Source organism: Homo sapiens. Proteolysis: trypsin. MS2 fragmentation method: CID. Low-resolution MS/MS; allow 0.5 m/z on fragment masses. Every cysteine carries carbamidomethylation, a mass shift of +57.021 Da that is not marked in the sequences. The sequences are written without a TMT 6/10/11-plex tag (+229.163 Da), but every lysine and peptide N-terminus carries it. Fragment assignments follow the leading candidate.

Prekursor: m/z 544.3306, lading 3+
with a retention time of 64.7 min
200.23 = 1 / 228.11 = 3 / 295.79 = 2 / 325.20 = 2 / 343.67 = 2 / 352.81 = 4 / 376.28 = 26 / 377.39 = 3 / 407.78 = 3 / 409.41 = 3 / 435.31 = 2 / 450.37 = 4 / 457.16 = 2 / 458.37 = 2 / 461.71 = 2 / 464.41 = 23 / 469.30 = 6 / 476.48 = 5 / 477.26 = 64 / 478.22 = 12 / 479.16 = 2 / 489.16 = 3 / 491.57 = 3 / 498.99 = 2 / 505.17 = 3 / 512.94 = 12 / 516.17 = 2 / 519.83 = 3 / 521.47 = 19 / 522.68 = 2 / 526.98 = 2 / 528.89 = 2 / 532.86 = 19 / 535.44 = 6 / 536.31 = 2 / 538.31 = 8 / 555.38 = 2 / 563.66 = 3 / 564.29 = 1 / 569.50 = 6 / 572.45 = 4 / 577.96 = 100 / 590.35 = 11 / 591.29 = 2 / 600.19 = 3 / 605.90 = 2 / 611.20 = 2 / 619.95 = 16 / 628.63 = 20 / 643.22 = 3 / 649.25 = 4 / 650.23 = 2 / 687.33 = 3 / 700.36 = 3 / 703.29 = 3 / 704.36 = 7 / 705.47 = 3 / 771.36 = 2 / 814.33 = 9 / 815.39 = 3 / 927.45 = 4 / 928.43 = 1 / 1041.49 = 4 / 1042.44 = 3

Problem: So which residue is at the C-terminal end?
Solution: K, that is, lysine.

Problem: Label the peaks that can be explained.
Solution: 376.28 -> y_1, 477.26 -> y_2, 590.35 -> y_3, 704.36 -> y_4, 352.81 -> y_4(2+), 409.41 -> y_5(2+), 643.22 -> b_3, 700.36 -> b_4, 814.33 -> b_5, 407.78 -> b_5(2+), 927.45 -> b_6, 464.41 -> b_6(2+), 1041.49 -> b_7, 521.47 -> b_7(2+), 577.96 -> b_8(2+), 628.63 -> b_9(2+), 687.33 -> y_4-NH3, 538.31 -> parent-H2O(3+), 377.39 -> y_1+i, 478.22 -> y_2+i, 591.29 -> y_3+i, 705.47 -> y_4+i, 815.39 -> b_5+i, 928.43 -> b_6+i, 1042.44 -> b_7+i

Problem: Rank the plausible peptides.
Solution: INWGNLNITK
Certainty: probable
Lower-ranked matches: -

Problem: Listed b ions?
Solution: b3, b4, b5, b6, b7, b8 and b9.

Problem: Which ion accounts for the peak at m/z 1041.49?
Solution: m/z 1041.49, ion b_7, the first 7 residues (INWGNLN), charge 1+.

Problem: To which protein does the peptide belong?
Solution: Bifunctional glutamate/proline--tRNA ligase (EPRS1, P07814), residues 569 to 578.

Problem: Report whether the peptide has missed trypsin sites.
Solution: No site was missed.